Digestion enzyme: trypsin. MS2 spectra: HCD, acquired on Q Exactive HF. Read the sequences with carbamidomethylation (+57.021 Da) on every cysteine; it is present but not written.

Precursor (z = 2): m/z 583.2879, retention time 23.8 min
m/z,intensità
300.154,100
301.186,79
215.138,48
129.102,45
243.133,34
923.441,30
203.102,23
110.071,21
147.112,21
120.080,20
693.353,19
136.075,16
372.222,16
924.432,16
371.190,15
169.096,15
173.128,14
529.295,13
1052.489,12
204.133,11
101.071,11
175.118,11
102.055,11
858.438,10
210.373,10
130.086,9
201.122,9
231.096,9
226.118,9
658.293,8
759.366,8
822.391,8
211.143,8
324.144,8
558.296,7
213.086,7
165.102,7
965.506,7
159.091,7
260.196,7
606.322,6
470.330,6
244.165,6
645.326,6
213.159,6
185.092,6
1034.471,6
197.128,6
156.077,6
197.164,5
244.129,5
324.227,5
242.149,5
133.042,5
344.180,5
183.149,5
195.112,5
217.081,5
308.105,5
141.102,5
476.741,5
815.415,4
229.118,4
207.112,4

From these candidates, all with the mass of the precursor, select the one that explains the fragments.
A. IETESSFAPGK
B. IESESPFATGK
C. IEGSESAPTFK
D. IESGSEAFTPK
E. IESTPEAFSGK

A: IETESSFAPGK.

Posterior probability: 99%
Peak labels: 147.11 = y1, 204.13 = y2, 301.19 = y3, 372.22 = y4, 606.32 = y6, 693.35 = y7, 822.39 = y8, 923.44 = y9, 1052.49 = y10, 243.13 = b2, 344.18 = b3, 129.10 = y1-H2O, 130.09 = y1-NH3, 1034.47 = y10-H2O, 215.14 = a2, 226.12 = int APG, 102.06 = imm(E), 120.08 = imm(F)